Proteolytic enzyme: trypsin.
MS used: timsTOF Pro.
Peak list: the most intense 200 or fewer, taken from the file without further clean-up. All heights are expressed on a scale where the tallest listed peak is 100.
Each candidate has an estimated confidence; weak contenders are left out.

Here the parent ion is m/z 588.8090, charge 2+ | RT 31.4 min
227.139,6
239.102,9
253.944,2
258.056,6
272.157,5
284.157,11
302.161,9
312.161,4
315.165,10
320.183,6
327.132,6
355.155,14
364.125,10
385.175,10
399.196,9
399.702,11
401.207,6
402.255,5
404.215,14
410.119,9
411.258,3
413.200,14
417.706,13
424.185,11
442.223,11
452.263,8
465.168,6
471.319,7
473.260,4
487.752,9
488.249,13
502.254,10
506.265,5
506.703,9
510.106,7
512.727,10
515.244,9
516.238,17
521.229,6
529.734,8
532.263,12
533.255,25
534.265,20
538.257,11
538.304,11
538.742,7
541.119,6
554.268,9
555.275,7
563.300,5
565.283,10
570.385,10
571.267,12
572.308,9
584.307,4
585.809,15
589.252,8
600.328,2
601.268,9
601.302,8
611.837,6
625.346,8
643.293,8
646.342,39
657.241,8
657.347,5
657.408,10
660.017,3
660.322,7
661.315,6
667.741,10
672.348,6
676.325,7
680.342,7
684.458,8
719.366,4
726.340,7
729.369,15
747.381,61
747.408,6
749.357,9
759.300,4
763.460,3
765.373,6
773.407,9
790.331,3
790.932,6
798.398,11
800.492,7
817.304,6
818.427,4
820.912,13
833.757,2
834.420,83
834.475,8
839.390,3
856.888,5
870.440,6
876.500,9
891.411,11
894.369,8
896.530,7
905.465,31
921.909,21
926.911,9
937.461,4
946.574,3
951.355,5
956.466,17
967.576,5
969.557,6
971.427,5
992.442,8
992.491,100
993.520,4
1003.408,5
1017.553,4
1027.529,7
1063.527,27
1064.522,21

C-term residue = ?
Lysine, i.e. K.

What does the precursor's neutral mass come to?
The value is 1175.603 Da, the product of (m/z − 1.00728) and 2.

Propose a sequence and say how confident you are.
LASASTLEAEGK
Probability correct: 99%
Lower-ranked matches: -

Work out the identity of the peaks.
992.491 = y10+ | 834.420 = y8+ | 747.381 = y7+ | 646.342 = y6+ | 905.465 = y9+ | 1063.527 = y11+ | 533.255 = y5+ | 1064.522 = y11+ M+1 | 516.238 = y5-NH3+ | 729.369 = y7-H2O+ | 404.215 = y4+ | 417.706 = y8++ | 532.263 = y11++ | 315.165 = y3-H2O+ | 487.752 = y10-H2O++ | 773.407 = b8+ | 515.244 = y5-H2O+ | 272.157 = b3+

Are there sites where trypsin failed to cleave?
None present.

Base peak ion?
m/z 992.491 is due to y10+, that is, the last 10 residues (SASTLEAEGK), charge 1+.